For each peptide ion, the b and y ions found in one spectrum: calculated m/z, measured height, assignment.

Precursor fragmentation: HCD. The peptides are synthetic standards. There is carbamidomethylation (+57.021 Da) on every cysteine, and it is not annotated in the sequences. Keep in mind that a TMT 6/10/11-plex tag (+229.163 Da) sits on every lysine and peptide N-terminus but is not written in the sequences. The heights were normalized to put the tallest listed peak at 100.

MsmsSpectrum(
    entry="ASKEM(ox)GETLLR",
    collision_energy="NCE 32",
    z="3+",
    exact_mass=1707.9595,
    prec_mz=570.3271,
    mz_values=[175.119,301.207,373.252,388.239,437.774,502.335,511.291,539.802,604.323,654.847,688.399,711.389,767.931],
    intensity_values=[100,12,8,4,25,29,8,8,21,38,29,29,46],
    ann=["y1","b1","b3++","b2","b4++","y4","b5++","b6++","b7++","b8++","y6","b9++","b10++"]
)

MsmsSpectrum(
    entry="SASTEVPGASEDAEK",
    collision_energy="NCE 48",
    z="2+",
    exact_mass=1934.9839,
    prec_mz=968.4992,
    mz_values=[317.202,376.276,388.239,475.271,505.318,576.319,691.382,705.362,804.430,820.425,907.457,958.504,1035.516,1132.568],
    intensity_values=[80,53,62,72,16,66,8,100,11,2,4,1,3,8],
    ann=["b1","y1","b2","b3","y2","b4","y4","b5","b6","y5","y6","b8","y8","y9"]
)

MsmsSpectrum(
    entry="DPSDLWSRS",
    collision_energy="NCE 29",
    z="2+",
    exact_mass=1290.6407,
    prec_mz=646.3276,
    mz_values=[262.151,345.197,349.183,529.282,535.262,593.806,644.309,648.346,757.393,763.373,850.405,943.472,947.458,1030.504],
    intensity_values=[2,100,3,1,4,28,74,66,20,2,1,7,57,3],
    ann=["y2","b1","y3","b3","y4","b8++","b4","y5","b5","y6","y7","b6","y8","b7"]
)

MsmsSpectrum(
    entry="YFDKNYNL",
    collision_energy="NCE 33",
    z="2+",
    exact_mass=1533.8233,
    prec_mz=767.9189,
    mz_values=[246.145,393.234,506.797,540.302,563.818,645.350,655.329,702.372,880.509,995.536,1126.630,1142.604],
    intensity_values=[4,46,18,14,50,54,100,92,63,14,4,26],
    ann=["y2","b1","b4++","b2","b5++","b6++","b3","b7++","y5","y6","b5","y7"]
)